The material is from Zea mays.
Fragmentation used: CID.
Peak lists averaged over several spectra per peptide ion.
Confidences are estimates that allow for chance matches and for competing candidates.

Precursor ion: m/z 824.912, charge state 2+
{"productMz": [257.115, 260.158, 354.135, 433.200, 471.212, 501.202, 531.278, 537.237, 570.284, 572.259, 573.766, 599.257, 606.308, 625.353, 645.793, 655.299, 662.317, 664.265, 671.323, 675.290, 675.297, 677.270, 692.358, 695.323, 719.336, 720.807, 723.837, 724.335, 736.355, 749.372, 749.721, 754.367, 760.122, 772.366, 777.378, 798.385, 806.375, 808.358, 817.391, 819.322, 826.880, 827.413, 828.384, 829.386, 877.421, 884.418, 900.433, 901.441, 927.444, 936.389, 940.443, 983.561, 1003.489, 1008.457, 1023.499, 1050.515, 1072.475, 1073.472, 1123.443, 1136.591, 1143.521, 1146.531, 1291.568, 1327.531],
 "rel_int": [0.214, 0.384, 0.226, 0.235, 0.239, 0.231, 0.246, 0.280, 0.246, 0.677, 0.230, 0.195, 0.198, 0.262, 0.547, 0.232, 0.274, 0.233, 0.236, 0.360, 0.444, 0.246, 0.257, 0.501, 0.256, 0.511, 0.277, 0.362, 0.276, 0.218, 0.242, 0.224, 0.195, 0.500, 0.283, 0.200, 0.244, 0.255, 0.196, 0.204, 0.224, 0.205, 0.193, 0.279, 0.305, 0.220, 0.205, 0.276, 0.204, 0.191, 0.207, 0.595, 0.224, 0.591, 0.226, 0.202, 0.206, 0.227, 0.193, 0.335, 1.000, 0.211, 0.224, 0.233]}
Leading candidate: VQQVDTTGAGDAFVGAL
Match confidence: near certain
Alternatives: -
Modified residues: none
Formula: C71H113N19O26
Calculated monoisotopic mass: 1647.8104 Da
Cleavages seen: 9 of 16
Protein's organism: Zea mays
Order not shown by the fragments: V1-D5, F13-V14, G15-L17
Fragment assignments:
y3	260.158
internal-DAFV	433.200
internal-QQVD	471.212
b5	570.284
b6	671.323
y7	692.358
y8	749.372
b7-H2O	754.367
b7	772.366
b8	829.386
y10	877.421
b9	900.433
b10-NH3	940.443
b11	1072.475
b11 isotope	1073.472
b12	1143.521